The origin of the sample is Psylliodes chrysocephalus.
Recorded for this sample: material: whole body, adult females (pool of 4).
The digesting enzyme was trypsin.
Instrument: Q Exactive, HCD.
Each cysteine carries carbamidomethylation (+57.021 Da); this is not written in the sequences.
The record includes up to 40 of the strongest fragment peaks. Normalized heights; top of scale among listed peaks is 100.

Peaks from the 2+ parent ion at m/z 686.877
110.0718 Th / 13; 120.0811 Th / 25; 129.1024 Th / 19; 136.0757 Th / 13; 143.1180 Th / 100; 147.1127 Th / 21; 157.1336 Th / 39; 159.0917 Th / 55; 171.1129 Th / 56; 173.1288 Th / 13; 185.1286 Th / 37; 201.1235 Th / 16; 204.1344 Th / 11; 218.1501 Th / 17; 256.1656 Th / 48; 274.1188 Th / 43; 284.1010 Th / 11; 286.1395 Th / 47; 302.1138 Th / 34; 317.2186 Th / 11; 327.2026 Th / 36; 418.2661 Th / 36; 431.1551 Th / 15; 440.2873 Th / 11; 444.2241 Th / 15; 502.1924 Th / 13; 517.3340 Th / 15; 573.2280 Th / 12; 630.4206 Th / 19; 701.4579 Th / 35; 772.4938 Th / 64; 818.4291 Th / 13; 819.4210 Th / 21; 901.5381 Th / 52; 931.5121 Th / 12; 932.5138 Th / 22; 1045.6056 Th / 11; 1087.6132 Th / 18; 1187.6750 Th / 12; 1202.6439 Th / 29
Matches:
- AVDWEAALVTVAK [99%]
Bond coverage: 11 of 12; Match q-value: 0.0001; Protein: NADH-ubiquinone oxidoreductase 75 kDa subunit, mitochondrial (PSYICH_LOCUS8781, A0A9P0D0V9); Location: 325-337; Measured neutral mass: 1371.739 Da
Assigned peaks:
mz,ion
129.1024,y1-H2O
143.1180,a2
147.1127,y1
157.1336,int AL-CO
159.0917,Imm-W
171.1129,b2
185.1286,int AL
201.1235,y2-NH3
218.1501,y2
256.1656,int AAL
274.1188,int DW-CO
286.1395,b3
302.1138,int DW
317.2186,y3
418.2661,y4
431.1551,int DWE
502.1924,int DWEA
517.3340,y5
630.4206,y6
701.4579,y7
772.4938,y8
901.5381,y9
1087.6132,y10
1202.6439,y11